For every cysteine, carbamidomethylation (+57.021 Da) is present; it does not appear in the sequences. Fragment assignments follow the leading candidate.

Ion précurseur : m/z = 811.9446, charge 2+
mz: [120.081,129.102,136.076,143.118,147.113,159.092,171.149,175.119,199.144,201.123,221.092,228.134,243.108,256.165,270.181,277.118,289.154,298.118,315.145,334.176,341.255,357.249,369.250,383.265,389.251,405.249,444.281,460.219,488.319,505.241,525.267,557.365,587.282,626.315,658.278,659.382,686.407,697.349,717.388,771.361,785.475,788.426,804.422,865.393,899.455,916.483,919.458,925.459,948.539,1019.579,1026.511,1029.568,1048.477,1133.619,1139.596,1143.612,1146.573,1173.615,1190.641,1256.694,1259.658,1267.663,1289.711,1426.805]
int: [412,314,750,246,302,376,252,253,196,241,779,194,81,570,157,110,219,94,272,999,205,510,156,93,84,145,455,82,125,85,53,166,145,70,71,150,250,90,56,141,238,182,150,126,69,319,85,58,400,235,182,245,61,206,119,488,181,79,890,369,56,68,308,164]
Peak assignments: 147.113 y_1 +K, 357.249 y_3 +PI, 444.281 y_4 +S, 557.365 y_5 +I, 686.407 y_6 +E, 785.475 y_7 +V, 948.539 y_8 +Y, 1019.579 y_9 +A, 1133.619 y_10 +N, 1190.641 y_11 +G, 1289.711 y_12 +V, 221.092 b_2 +YG, 334.176 b_3 +L, 129.102 y_1-H2O, 1173.615 y_11-NH3, 587.282 b_6-NH3, 919.458 b_9-H2O, 201.123 internal IS, 243.108 internal GNA, 270.181 internal GLV, 136.076 immonium Y
Match: YGLVGNAYVEISPIK (prob. 0.99)
Modified residues: none
Calculated mass: 1621.8716 Da
Precursor error: +1.9 ppm
Bond coverage: 12 of 14
Neutral mass: 1621.875 Da
Order not shown by the fragments: Y1-G2, P13-I14

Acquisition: Protease used: trypsin. The instrument was Q Exactive HF.